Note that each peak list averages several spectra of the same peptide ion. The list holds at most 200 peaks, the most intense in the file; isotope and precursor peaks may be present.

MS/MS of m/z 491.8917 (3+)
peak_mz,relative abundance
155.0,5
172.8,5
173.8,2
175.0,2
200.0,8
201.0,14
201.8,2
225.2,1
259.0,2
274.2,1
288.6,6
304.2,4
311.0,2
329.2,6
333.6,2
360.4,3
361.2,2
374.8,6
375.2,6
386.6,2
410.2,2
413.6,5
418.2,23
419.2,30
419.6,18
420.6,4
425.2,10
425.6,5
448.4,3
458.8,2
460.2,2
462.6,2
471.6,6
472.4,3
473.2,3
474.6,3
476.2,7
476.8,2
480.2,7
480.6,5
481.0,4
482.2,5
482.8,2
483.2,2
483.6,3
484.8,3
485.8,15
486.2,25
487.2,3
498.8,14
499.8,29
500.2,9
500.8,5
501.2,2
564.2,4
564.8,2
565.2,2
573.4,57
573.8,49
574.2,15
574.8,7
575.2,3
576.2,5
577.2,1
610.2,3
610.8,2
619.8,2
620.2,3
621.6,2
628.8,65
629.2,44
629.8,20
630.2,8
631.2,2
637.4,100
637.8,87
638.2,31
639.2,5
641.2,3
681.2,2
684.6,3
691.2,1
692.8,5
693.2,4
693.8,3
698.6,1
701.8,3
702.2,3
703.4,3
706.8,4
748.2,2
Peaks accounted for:
418.2  y8++
499.8  y9++
573.4  y10++
637.4  y11++
425.2  y11+++
201.0  b2
329.2  b3
476.2  b4
486.2  prec-H2O+++
Proposed peptides:
* AEQFYSGDTDGKR - 99%
Modifications: none
Calculated monoisotopic mass: 1472.6532 Da
Explained intensity: 30%
Backbone bonds with an ion: 4 of 12
Stretches of unproven order: A1-E2, S6-R13

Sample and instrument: The sample derives from Danio rerio. The peptide ions were fragmented by CID. Fragment m/z values are accurate only to about 0.5.